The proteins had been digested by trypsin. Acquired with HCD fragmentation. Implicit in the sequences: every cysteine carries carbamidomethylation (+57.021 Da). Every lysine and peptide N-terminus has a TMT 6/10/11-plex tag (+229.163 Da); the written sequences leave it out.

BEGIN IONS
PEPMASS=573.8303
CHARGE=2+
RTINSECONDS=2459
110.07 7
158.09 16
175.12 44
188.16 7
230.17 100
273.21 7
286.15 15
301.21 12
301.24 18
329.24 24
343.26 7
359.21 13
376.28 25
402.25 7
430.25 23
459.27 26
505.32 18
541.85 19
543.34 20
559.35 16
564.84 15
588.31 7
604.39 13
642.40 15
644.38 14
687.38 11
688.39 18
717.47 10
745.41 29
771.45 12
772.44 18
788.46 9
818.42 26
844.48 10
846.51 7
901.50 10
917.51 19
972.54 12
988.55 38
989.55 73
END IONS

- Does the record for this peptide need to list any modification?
  No reportable modification.

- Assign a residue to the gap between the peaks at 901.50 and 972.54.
  Spacing 71.04 -> alanine (A), residue mass 71.04.

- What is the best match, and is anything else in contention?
  VMVEGVGAR
Conf.: very strong, 99%
Not ruled out: n/a

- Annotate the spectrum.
  230.17: whole tag, 175.12: y1, 745.41: b5, 818.42: y8, 459.27: y5, 329.24: b1, 301.24: a1, 688.39: b4, 158.09: y1-17, 559.35: b3, 286.15: y3-17, 972.54: b8, 687.38: y7, 901.50: b7, 844.48: b6, 588.31: y6